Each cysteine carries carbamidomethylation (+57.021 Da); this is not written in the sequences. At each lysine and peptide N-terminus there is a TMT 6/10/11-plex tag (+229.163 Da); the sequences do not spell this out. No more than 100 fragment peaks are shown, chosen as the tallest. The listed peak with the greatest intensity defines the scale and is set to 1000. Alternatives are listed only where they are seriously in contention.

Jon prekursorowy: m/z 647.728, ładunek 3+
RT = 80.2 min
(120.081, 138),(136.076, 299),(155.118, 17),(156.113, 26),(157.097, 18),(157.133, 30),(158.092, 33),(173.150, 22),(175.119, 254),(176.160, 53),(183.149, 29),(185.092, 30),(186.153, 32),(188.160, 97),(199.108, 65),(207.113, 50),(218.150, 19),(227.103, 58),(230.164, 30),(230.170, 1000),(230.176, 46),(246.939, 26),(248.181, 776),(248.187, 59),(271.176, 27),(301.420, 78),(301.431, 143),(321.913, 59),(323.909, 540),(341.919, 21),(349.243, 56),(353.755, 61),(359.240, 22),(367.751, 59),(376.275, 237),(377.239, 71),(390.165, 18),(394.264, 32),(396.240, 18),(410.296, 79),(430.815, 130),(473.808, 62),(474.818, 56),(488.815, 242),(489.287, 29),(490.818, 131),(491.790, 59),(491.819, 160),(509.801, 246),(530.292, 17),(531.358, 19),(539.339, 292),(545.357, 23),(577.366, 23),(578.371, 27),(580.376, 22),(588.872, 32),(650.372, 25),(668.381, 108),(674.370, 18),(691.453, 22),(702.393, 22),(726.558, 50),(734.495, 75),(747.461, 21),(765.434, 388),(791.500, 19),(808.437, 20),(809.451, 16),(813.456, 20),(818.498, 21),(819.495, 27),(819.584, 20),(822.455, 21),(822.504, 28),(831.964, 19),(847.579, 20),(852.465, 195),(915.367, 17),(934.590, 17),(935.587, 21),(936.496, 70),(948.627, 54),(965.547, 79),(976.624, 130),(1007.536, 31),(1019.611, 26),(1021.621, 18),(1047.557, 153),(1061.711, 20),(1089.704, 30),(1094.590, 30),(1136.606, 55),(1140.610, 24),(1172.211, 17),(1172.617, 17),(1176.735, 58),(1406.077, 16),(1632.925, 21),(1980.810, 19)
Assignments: cleaved tag 230.17, y4 765.43, immonium Y 136.08, y2 539.34, b4^2+ 488.82, y1 376.28, y5 852.47, immonium F 120.08, b4 976.62, y3 668.38, y6 965.55, b2 734.50, b1 377.24, b2^2+ 367.75, b6 1176.74, a1 349.24, a4 948.63, b6^2+ 588.87, b5 1089.70, y7 1094.59, y3-18 650.37, b5^2+ 545.36, b2-17^2+ 359.24, b3 847.58, a5 1061.71, a3 819.58, PEY internal 390.17
Putative IDs:
  FKIEISPEYK (99%)
Elemental formula: C84[13C]12H152N15[15N]3O23; Calculated mass: 1940.1591 Da; Matched intensity: 44%; Neutral mass: 1940.162 Da; Cleavage: one end was not made by the enzyme; Order taken from the database: none

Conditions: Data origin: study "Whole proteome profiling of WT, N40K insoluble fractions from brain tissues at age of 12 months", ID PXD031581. This one is from Mus musculus. Enzyme used for proteolysis: trypsin. Note that the data were acquired on Q Exactive HF with HCD fragmentation.